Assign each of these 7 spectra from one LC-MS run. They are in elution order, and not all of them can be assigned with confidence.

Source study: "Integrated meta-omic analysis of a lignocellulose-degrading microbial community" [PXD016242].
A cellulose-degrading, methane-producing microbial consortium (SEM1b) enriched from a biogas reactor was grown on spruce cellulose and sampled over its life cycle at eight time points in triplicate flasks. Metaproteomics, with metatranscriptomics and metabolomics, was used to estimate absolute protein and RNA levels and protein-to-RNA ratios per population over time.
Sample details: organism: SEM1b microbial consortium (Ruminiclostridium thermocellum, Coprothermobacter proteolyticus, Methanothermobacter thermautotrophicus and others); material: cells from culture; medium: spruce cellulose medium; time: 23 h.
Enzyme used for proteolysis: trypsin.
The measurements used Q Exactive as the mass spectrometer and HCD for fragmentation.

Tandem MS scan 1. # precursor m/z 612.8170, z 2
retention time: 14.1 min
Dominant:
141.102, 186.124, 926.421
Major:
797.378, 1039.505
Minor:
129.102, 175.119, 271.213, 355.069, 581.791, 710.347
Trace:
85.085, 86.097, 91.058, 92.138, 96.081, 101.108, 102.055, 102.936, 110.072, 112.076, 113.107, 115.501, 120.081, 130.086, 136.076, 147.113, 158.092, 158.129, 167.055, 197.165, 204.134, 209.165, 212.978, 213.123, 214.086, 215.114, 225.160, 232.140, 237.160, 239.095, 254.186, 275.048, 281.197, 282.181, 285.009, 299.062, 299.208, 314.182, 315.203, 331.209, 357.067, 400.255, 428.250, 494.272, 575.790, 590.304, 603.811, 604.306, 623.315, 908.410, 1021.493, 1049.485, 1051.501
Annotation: 86.097 immonium L/I, 101.108 immonium K, 102.055 immonium E, 136.076 immonium Y, 158.092 y1-NH3, 158.129 a1, 175.119 y1, 186.124 b1, 215.114 y2-NH3, 232.140 y2, 271.213 a2, 281.197 b2-H2O, 282.181 b2-NH3, 299.208 b2, 314.182 y3-NH3, 331.209 y3, 400.255 a3, 428.250 b3, 494.272 y4, 603.811 prec-H2O++, 604.306 prec-NH3++, 623.315 y5, 710.347 y6, 797.378 y7, 908.410 y8-H2O, 926.421 y8, 1021.493 y9-H2O, 1039.505 y9
Sequence: (+57.02)-KLESSEYVGR
Confidence: toss-up
Lower-ranked matches: K(+57.02)LESSEYVGR (long shot)
Localization is not certain.
Source protein: ABC transporter related protein (Cthe_1862, A3DGK4) | Protein positions: 272-281

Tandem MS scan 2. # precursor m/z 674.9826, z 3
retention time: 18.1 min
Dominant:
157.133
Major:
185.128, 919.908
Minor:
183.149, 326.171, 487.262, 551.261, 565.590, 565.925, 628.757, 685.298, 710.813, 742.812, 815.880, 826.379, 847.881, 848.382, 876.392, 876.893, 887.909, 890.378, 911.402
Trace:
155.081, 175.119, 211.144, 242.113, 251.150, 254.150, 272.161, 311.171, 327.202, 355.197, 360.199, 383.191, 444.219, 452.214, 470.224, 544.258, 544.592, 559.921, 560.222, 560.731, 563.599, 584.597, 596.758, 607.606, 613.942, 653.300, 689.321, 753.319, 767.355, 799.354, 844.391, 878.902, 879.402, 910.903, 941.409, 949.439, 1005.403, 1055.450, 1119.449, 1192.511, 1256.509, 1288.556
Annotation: 155.081 int GP, 157.133 a2, 175.119 y1, 183.149 int PI-CO, 185.128 b2, 211.144 int PI, 242.113 int SGP, 251.150 int IH, 254.150 b3-H2O, 272.161 b3, 311.171 b4-H2O, 326.171 int PIN(+0.98), 355.197 int LSGP, 383.191 int GPIN(+0.98), 487.262 y5-CH4SO, 551.261 y5, 560.222 y10++, 584.597 y16+++, 596.758 y11-CH4SO++, 628.757 y11++, 653.300 y12-CH4SO++, 685.298 y12++, 689.321 y7-CH4SO, 710.813 y13-CH4SO++, 742.812 y13++, 753.319 y7, 767.355 y14-CH4SO++, 799.354 y14++, 815.880 y15-CH4SO++, 826.379 y8-CH4SO, 844.391 y16-CH4SO++, 847.881 y15++, 848.382 y15++ isotope, 876.392 y16++, 876.893 y16++ isotope, 887.909 y17-CH4SO++, 890.378 y8, 910.903 y17-H2O++, 911.402 y17-NH3++, 919.908 y17++, 941.409 y9-CH4SO, 1005.403 y9, 1055.450 y10-CH4SO, 1119.449 y10, 1192.511 y11-CH4SO, 1256.509 y11
Sequence: ALSGPIN(+0.98)IHNDHSDTM(+15.99)GAR
Confidence: near certain
Lower-ranked matches: nothing close
Modifications: deamidation on N7 and oxidation on M16 | Chemical formula: C82H131N27O31S | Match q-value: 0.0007 | Source protein: Pyruvate flavodoxin/ferredoxin oxidoreductase domain protein (Cthe_2392, A3DI15) | Protein positions: 110-128

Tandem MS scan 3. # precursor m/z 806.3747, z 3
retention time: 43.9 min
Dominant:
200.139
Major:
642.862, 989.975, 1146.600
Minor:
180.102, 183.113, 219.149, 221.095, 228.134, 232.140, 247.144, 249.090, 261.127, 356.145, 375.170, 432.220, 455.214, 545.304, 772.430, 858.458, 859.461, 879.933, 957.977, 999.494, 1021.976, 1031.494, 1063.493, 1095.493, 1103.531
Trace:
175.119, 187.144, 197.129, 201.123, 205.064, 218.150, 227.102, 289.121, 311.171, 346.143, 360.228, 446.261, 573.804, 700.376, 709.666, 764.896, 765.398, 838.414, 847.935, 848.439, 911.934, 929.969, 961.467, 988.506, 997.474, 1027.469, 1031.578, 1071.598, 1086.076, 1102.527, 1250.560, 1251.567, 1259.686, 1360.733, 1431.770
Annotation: 175.119 y1, 200.139 a2, 228.134 b2, 232.140 y2, 311.171 b3-CH4SO, 375.170 b3, 432.220 y4, 545.304 y5, 642.862 y11++, 700.376 y12++, 764.896 y13++, 765.398 y13++ isotope, 772.430 y7, 911.934 y15++, 1021.976 y17++, 1063.493 y18-CH4SO++, 1071.598 y9, 1095.493 y18++
Sequence: NIM(+15.99)GYM(+31.99)MEDGRWINLLAEGR
Confidence: toss-up
Lower-ranked matches: NIM(+15.99)GYMM(+31.99)EDGRWINLLAEGR (toss-up)
Localization is not certain.
Source protein: Adenosylhomocysteinase (ahcY, A3DEQ3) | Protein positions: 317-336

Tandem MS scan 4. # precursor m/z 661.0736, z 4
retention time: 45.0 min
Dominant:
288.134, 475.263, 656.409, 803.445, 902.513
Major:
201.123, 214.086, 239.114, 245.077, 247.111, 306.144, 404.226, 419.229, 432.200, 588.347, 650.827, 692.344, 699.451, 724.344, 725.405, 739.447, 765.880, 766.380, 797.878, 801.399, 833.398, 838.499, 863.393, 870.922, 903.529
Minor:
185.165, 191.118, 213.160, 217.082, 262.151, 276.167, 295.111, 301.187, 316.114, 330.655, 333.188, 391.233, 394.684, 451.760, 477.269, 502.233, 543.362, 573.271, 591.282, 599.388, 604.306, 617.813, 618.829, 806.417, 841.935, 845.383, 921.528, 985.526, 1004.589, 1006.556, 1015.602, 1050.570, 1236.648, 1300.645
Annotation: 247.111 b2, 262.151 y2, 333.188 y3, 404.226 y4, 475.263 y5, 502.233 b5-H2O, 573.271 b6-H2O, 588.347 y6, 591.282 b6, 724.344 y12++, 725.405 y7, 797.878 y13++, 833.398 y14++, 845.383 b9-H2O, 863.393 b9
Sequence: VM(+15.99)TATASQGLAFMWEM(+31.99)LHIAAASR
Confidence: long shot
Lower-ranked matches: VM(+15.99)TATASQGLAFMW(+31.99)EMLHIAAASR (long shot); VM(+15.99)TATASQGLAFM(+31.99)WEMLHIAAASR (long shot)
Localization is not certain.
Source protein: Pyruvate synthase subunit PorA (Pyruvate oxidoreductasealpha chain) (POR) (Pyruvic-ferredoxin oxidoreductase subunit alpha) (COPRO5265_1197, B5Y9Q8) | Protein positions: 74-97

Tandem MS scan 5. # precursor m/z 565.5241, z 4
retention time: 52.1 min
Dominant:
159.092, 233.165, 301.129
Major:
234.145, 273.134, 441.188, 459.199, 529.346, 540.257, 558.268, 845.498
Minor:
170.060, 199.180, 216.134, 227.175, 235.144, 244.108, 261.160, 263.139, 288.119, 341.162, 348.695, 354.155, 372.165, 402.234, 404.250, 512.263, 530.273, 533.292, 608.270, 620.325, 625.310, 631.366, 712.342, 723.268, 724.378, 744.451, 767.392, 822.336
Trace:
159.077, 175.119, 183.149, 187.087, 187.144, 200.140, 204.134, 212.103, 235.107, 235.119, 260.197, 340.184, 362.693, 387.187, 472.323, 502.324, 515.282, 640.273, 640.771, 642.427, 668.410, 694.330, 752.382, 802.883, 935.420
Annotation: 159.077 int AS, 159.092 immonium W, 216.134 y2-H2O, 233.165 int IF-CO, 234.145 y2, 235.107 int YA, 244.108 int GW, 261.160 int IF, 273.134 a2, 301.129 b2, 341.162 int PGW, 354.155 b3-H2O, 372.165 b3, 387.187 int SEGL, 404.250 y4, 441.188 b4-H2O, 459.199 b4, 515.282 y5-H2O, 530.273 a5, 533.292 y5, 540.257 b5-H2O, 558.268 b5, 620.325 y6, 640.771 b12++, 694.330 b7-H2O, 712.342 b7, 767.392 y7, 802.883 y15++
Sequence: HYASVPGWASAEVIFSEGLSK, carrying an aluminium ion in place of three protons (+23.958 Da) at an undetermined site
Confidence: very likely
Lower-ranked matches: nothing close
Source protein: Extracellular solute-binding protein family 1 (Cthe_1020, A3DE73) | Protein positions: 402-422

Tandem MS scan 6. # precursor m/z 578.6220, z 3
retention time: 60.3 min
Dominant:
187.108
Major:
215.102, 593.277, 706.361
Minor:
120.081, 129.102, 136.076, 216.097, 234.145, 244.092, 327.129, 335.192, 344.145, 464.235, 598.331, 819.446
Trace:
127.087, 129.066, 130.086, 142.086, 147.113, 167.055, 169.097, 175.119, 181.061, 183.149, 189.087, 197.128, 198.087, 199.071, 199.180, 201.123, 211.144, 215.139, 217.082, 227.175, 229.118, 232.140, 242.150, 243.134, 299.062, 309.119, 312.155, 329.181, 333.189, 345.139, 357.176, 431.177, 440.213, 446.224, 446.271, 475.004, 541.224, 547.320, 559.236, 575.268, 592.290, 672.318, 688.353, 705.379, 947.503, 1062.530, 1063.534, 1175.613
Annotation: 129.102 y1-H2O, 130.086 y1-NH3, 147.113 y1, 187.108 a2, 189.087 int TS, 198.087 int SQ-H2O, 199.071 int ES-H2O, 199.180 int IL-CO, 201.123 int VE-CO, 215.102 b2, 215.139 int LQ(+0.98)-CO, 216.097 int SQ, 217.082 int ES, 227.175 int IL, 229.118 int VE, 234.145 y2, 242.150 int QI, 243.134 int LQ(+0.98), 244.092 int N(+0.98)Q, 327.129 int ESQ-H2O, 329.181 int SQI, 335.192 y3, 344.145 b3, 345.139 int ESQ, 357.176 int QIN(+0.98), 431.177 b4, 446.224 y4-H2O, 464.235 y4, 541.224 b5-H2O, 559.236 b5, 575.268 y5-H2O, 593.277 y5, 672.318 b6, 688.353 y6-H2O, 706.361 y6, 819.446 y7, 947.503 y8, 1062.530 y9, 1063.534 y9 isotope, 1175.613 y10
Sequence: DVESQIN(+0.98)QILQ(+0.98)ETSK
Confidence: very likely
Lower-ranked matches: DVESQINQ(+0.98)ILQ(+0.98)ETSK (long shot)
Localization is not certain.
Modifications: deamidation on N7 and deamidation on Q11 | Chemical formula: C72H120N18O31 | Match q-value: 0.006 | Source protein: Extracellular solute-binding protein family 1 (Cthe_1020, A3DE73) | Protein positions: 445-459

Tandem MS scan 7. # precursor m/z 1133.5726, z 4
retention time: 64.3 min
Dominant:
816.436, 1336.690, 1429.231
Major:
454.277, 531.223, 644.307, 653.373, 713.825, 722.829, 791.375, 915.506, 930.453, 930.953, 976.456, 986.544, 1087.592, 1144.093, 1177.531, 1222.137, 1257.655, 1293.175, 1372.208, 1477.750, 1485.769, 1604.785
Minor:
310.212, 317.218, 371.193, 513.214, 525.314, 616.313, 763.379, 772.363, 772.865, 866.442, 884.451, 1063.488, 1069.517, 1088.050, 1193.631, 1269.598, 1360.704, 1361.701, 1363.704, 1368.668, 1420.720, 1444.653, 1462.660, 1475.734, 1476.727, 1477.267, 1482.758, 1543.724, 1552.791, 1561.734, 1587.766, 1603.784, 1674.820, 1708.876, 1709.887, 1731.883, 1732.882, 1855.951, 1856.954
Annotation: 317.218 y3, 371.193 b4, 454.277 y4, 513.214 b5-H2O, 525.314 y5, 531.223 b5, 616.313 a6, 644.307 b6, 653.373 y7, 763.379 a7, 791.375 b7, 816.436 y8, 866.442 y16++, 915.506 y9, 976.456 b9, 986.544 y10, 1063.488 b10, 1087.592 y11, 1177.531 b12, 1360.704 y13, 1361.701 y13 isotope, 1444.653 b15-H2O, 1462.660 b15, 1475.734 y14, 1476.727 y14 isotope, 1543.724 b16-H2O, 1561.734 b16, 1603.784 y15, 1604.785 y15 isotope, 1674.820 b17, 1731.883 y16, 1732.882 y16 isotope
Sequence: LEGAC(+57.02)IFGQSGGPTSVINASAAGVIQEALKQDC(+57.02)ITAVYGAAHGIK isolated at M+1
Confidence: very likely
Lower-ranked matches: nothing close
Modifications: carbamidomethylation on C5 and carbamidomethylation on C33 | Chemical formula: C196H317N55O64S2